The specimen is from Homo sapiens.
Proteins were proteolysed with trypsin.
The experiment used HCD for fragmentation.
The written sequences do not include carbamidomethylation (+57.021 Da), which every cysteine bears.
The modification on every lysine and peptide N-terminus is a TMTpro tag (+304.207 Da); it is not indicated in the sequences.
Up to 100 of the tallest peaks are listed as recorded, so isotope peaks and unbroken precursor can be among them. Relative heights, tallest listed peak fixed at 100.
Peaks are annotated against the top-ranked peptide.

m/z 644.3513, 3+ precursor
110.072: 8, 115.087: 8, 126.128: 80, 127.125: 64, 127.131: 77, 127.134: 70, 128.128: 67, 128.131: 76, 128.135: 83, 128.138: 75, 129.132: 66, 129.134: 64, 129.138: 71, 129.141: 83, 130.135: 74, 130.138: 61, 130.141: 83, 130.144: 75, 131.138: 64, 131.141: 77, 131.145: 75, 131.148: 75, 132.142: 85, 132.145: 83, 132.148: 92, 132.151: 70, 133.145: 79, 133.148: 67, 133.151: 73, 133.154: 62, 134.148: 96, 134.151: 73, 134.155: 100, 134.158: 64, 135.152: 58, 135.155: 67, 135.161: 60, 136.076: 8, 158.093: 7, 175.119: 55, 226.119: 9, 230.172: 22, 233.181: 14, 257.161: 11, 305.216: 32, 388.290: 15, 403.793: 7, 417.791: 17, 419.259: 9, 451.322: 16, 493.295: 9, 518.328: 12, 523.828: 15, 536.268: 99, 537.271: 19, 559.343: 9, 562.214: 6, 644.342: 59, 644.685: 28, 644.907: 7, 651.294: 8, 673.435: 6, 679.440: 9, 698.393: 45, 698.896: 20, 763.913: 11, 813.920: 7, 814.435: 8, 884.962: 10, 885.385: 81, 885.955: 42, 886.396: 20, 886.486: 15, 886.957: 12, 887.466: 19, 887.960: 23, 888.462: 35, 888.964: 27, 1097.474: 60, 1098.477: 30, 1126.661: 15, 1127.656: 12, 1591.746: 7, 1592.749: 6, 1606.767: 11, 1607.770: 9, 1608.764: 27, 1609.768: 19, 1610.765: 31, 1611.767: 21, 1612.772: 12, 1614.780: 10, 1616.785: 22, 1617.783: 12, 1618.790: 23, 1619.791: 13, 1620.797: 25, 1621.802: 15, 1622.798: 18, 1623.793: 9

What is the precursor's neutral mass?
Neutral mass = 3 × (m/z − 1.00728) = 1930.032 Da.

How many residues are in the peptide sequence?
Number of residues: 11.

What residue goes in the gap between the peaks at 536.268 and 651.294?
Observed 115.026, residue mass 115.027, matched to aspartate (D).

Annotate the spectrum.
y1+ 175.12
y4+ 536.27
y5+ 651.29
y7+ 885.39
y9+ 1097.47
b2++ 417.79
b4++ 523.83
b5++ 559.34
b7++ 698.39
b8++ 763.91
y1-NH3+ 158.09
y2-NH3+ 257.16
internal PDAYD 562.21
imm Y 136.08
whole tag 305.22
reporter ion 126.13
reporter ion 127.13
reporter ion 127.13
reporter ion 127.13
reporter ion 128.13
reporter ion 128.13
reporter ion 128.14
reporter ion 128.14
reporter ion 129.13
reporter ion 129.13
reporter ion 129.14
reporter ion 129.14
reporter ion 130.14
reporter ion 130.14
reporter ion 130.14
reporter ion 130.14
reporter ion 131.14
reporter ion 131.14
reporter ion 131.15
reporter ion 131.15
reporter ion 132.14
reporter ion 132.15
reporter ion 132.15
reporter ion 132.15
reporter ion 133.15
reporter ion 133.15
reporter ion 133.15
reporter ion 133.15
reporter ion 134.15
reporter ion 134.15
reporter ion 134.16
reporter ion 134.16
reporter ion 135.15
reporter ion 135.16
reporter ion 135.16
y4+ isotope 537.27
b7++ isotope 698.90
y7+ isotope 886.40
y9+ isotope 1098.48

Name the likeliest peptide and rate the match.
{"PKPDAYDMMVR": "almost certain, 99%"}

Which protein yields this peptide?
Nucleolar protein 14 (NOP14, P78316), residues 248 to 258.